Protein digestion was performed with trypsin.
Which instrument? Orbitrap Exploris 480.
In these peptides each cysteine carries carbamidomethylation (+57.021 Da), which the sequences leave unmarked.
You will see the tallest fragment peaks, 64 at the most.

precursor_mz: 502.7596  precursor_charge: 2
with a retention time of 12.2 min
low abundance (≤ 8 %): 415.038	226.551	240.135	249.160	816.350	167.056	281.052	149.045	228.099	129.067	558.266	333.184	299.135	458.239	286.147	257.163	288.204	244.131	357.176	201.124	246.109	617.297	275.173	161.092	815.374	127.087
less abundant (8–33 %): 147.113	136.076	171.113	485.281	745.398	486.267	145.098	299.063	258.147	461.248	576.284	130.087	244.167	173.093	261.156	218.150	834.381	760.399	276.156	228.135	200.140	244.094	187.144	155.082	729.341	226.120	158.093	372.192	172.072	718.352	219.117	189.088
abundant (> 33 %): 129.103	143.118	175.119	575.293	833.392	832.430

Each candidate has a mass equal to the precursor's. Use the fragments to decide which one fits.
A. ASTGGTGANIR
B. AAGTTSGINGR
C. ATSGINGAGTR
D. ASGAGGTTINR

The peptide is ATSGINGAGTR (C). Count of matched b and y ions: 3 for A, 1 for B, 6 for C and 1 for D.

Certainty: 99%
Peak labels:
mz,ion
145.10,a2
155.08,b2-18
158.09,y1-17
173.09,b2
175.12,y1
228.10,int(TSG-18)
240.14,int(SGI-18)
246.11,int(TSG)
258.15,int(SGI)
299.14,b4-18
372.19,int(SGIN)
458.24,y10-18(2+)
461.25,y5
558.27,y6-17
575.29,y6
745.40,y8
832.43,y9